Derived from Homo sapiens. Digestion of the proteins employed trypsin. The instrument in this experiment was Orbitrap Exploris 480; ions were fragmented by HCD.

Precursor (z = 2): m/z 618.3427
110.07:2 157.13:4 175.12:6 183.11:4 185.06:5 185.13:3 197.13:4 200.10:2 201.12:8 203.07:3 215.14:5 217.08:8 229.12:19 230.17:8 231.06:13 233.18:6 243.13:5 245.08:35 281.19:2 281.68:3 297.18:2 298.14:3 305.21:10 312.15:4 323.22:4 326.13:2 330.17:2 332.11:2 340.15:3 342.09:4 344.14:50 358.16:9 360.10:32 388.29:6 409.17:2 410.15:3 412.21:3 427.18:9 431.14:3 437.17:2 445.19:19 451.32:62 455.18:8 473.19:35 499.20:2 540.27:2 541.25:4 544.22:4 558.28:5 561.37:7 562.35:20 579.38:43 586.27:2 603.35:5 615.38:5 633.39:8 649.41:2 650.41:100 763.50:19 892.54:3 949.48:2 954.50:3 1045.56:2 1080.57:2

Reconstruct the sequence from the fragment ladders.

The precursor sits at m/z 618.3427 with charge 2+, so the neutral mass is 1234.671 Da.

y series, C-terminal end first, starting from the mass of water plus a proton (19.018):
y1 451.32: +432.30 = K(+304.21)
y2 579.38: +128.06 = Q
y3 650.41: +71.03 = A
y4 763.50: +113.09 = L/I
y5 892.54: +129.04 = E
Gap from the last y ion to MH+: 343.14 = a gap of unknown composition

Here is the b series, read from the N-terminus and starting from a proton (1.007):
b2 229.12: +228.11 = a gap consistent with D + L/I, or E + V, or M + P
b3 344.14: +115.02 = D
b4 473.19: +129.05 = E
b5 586.27: +113.08 = L/I
From the final b ion to the full peptide (MH+, water subtracted): 631.40 = a gap of unknown composition

Combined: <228.11>DELAQK[TMTpro]. These steps give only the mass of each gap. Each L may be isoleucine.

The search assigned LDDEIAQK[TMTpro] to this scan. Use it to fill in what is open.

228.11: LD, 228.111 by calculation
Whole peptide: calculated 1234.673 Da, measured 1234.671.

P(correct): 99%
Identified fragments: internal-IA-CO = 157.13 | internal-IA = 185.13 | internal-AQ = 200.10 | a2 = 201.12 | internal-DD-CO = 203.07 | internal-EI-CO = 215.14 | internal-DE-CO = 217.08 | b2 = 229.12 | internal-DD = 231.06 | internal-EI = 243.13 | internal-DE = 245.08 | cleaved tag = 305.21 | b3-H2O = 326.13 | internal-DEI-H2O = 340.15 | internal-DDE-H2O = 342.09 | b3 = 344.14 | internal-DEI = 358.16 | internal-DDE = 360.10 | a4 = 445.19 | y1 = 451.32 | b4-H2O = 455.18 | b4 = 473.19 | a5 = 558.28 | y2-H2O = 561.37 | y2-NH3 = 562.35 | y2 = 579.38 | b5 = 586.27 | y3-NH3 = 633.39 | y3 = 650.41 | y4 = 763.50 | y5 = 892.54